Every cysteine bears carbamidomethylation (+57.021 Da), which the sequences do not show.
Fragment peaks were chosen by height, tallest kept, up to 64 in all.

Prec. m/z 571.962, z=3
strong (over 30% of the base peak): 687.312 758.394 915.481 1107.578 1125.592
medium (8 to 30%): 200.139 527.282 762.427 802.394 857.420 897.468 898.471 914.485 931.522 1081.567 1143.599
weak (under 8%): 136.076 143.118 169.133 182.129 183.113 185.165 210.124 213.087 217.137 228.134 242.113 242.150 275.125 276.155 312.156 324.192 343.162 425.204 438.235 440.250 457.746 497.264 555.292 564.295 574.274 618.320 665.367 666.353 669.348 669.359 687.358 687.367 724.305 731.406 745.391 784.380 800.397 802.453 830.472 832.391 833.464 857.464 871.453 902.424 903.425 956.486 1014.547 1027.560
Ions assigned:
- y4, 440.25
- y5, 527.28
- y6, 687.31
- y7, 800.40
- y8, 857.42
- y9, 956.49
- b2, 275.13
- b5, 574.27
- b6, 687.36
- b7, 758.39
- b8, 857.46
- b9, 914.49
- b9^2+, 457.75
- b10, 1027.56
- b6-H2O, 669.35
- internal AVG, 228.13
- internal SPAS, 343.16
Candidates, best first:
1. HHPTTLAVGICSPASR(+10.01), probability 99%
Modified residues: a heavy SILAC label on R16
Calculated mass: 1712.8656 Da
Explained intensity: 28%
Bond coverage: 9 of 15
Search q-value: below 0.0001
Taxon: Homo sapiens
Precursor neutral mass: 1712.864 Da
Stretches of unproven order: P3-T5, P13-R16

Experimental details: Sampled organism(s): Homo sapiens. The sample: strain: Jurkat T cells with heavy-labelled Raji B cells; material: PD-1-OST affinity-purified complexes from cell lysate; extract: Strep-Tactin affinity purification. Digestion: trypsin. Acquisition instrument: Orbitrap Fusion Lumos. Fragments with a clear isotope pattern were recalculated as singly charged ions.